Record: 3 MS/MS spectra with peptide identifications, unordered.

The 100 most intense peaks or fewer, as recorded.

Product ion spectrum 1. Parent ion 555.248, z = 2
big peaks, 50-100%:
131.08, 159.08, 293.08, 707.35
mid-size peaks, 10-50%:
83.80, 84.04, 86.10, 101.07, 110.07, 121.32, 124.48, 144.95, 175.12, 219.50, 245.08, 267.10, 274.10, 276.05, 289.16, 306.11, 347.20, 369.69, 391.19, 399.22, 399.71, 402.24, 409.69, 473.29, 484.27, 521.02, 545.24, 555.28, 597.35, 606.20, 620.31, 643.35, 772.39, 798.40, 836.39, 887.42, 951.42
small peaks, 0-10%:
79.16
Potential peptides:
* SADESM[Oxidation]AINR: high
Explained peaks:
131.08  a2
159.08  b2
707.35  y6
274.10  b3
289.16  y2
951.42  y8
473.29  y4
175.12  y1
836.39  y7
887.42  y8-CH4SO
643.35  y6-CH4SO
772.39  y7-CH4SO
84.04  immonium E-H2O
620.31  y5
402.24  y3
306.11  internal-SM[Oxidation]A
86.10  immonium L/I
409.69  y7-H2O++

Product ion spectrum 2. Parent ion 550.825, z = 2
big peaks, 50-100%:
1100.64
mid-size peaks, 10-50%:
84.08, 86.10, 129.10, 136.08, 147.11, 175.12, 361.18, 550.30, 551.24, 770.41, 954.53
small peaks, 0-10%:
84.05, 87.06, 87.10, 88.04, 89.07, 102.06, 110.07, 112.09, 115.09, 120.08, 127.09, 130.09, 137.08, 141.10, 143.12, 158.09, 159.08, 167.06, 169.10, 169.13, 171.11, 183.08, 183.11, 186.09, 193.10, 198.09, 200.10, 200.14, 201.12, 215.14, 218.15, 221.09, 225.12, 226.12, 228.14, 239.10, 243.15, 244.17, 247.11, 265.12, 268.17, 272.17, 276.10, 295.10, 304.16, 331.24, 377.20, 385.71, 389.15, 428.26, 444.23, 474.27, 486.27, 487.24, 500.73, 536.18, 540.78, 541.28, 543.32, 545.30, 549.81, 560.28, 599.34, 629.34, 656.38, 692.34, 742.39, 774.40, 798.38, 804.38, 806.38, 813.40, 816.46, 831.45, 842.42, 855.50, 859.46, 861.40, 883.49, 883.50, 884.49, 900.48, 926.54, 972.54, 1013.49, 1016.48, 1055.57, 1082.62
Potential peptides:
* LRSEIGNLAK: high
Explained peaks:
1100.64  parent
86.10  immonium L/I
770.41  b7
129.10  y1-H2O
84.08  immonium K-NH3
147.11  y1
954.53  b9
218.15  y2
855.50  a8
883.50  b8
130.09  y1-NH3
102.06  immonium E
831.45  y8
84.05  immonium E-H2O
87.06  immonium N
926.54  a9
385.71  b7++
200.14  y2-H2O
486.27  b4
112.09  immonium R-NH3
201.12  y2-NH3
377.20  b7-NH3++
331.24  y3
87.10  immonium L/I iso1

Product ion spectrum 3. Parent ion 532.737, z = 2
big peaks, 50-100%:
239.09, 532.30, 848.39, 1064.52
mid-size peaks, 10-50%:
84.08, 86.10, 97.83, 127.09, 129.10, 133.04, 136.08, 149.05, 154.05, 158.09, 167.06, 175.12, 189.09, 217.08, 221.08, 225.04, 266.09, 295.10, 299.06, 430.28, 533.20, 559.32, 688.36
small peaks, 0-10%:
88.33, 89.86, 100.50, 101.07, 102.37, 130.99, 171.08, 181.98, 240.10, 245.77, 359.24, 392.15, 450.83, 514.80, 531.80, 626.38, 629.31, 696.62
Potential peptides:
* SEC[Carbamidomethyl]EEAAIR: high
Explained peaks:
848.39  y7
688.36  y6
559.32  y5
175.12  y1
189.09  a2
86.10  immonium L/I
133.04  immonium C(cam)
430.28  y4
217.08  b2
158.09  y1-NH3
359.24  y3

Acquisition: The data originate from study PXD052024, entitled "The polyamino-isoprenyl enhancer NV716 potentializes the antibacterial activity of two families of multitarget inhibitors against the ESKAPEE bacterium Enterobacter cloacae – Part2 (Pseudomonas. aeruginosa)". Sampled organism(s): Pseudomonas aeruginosa BWHPSA046. The digesting enzyme was trypsin. What were the spectra measured on? Q Exactive Plus. Processing: isotope clusters collapsed and converted to charge 1; other peaks left as measured.